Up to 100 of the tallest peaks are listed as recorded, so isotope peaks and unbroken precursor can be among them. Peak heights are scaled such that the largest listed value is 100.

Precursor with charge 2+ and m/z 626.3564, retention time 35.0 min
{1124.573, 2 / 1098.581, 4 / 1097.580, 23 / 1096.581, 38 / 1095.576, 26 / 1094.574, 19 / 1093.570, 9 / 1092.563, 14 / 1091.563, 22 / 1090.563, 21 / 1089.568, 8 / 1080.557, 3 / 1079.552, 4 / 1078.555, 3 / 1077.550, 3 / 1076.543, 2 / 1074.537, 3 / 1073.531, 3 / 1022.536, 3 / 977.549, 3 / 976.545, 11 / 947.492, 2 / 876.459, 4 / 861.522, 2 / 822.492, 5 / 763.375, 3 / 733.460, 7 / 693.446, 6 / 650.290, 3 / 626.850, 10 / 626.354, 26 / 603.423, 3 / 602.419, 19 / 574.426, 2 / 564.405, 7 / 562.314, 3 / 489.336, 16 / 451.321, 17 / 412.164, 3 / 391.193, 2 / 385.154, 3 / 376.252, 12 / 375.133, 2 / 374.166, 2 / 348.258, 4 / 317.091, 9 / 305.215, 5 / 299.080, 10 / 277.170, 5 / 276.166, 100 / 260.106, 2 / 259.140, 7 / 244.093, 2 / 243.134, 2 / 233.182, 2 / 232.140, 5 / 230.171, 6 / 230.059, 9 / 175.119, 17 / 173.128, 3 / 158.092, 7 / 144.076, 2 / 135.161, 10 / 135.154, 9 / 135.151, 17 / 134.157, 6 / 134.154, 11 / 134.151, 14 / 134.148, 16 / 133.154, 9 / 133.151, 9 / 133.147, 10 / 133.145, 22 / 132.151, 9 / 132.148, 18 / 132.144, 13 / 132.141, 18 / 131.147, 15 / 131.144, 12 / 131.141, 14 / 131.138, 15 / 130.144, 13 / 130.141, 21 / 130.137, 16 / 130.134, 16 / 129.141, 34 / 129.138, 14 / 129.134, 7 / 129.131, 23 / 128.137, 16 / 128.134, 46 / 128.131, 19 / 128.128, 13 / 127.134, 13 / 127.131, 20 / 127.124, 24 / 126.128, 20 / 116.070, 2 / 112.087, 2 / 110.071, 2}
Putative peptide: (tmtpro)-ALLMQDTR (0.99)
Chemical formula: C47[13C]7H95N13[15N]2O16S
Calculated monoisotopic mass: 1250.6977 Da
Precursor error: +0.4 ppm
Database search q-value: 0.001
Source protein: Bifunctional 3'-phosphoadenosine 5'-phosphosulfate synthase 2 (PAPSS2, O95340)
Location: 419-426
Organism: Homo sapiens
Peptide ends: one end was not made by the enzyme
Order taken from the database: none
Labelled peaks:
m/z 276.166: y2
m/z 128.134: reporter
m/z 129.141: reporter
m/z 626.354: parent++
m/z 127.124: reporter
m/z 129.131: reporter
m/z 133.145: reporter
m/z 130.141: reporter
m/z 127.131: reporter
m/z 126.128: reporter
m/z 602.419: b3
m/z 128.131: reporter
m/z 132.148: reporter
m/z 132.141: reporter
m/z 175.119: y1
m/z 135.151: reporter
m/z 130.134: reporter
m/z 134.148: reporter
m/z 489.336: b2
m/z 130.137: reporter
m/z 128.137: reporter
m/z 131.147: reporter
m/z 131.138: reporter
m/z 129.138: reporter
m/z 134.151: reporter
m/z 131.141: reporter
m/z 132.144: reporter
m/z 127.134: reporter
m/z 128.128: reporter
m/z 130.144: reporter
m/z 131.144: reporter
m/z 376.252: b1
m/z 976.545: b6
m/z 134.154: reporter
m/z 135.161: reporter
m/z 626.850: parent++ isotope
m/z 133.147: reporter
m/z 133.154: reporter
m/z 132.151: reporter
m/z 135.154: reporter
m/z 133.151: reporter
m/z 259.140: y2-NH3
m/z 129.134: reporter
m/z 158.092: y1-NH3
m/z 733.460: b4
m/z 134.157: reporter
m/z 277.170: y2 isotope
m/z 305.215: cleaved tag
m/z 348.258: a1
m/z 876.459: y7
m/z 763.375: y6
m/z 650.290: y5
m/z 977.549: b6 isotope
m/z 603.423: b3 isotope
m/z 375.133: internal-MQD
m/z 112.087: Imm-R-NH3
m/z 574.426: a3
m/z 374.166: y3-NH3
m/z 861.522: b5
m/z 260.106: internal-MQ
m/z 391.193: y3
m/z 244.093: internal-QD

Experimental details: The biological source of the sample is Homo sapiens. Digestion was done with trypsin. Fragmented by HCD.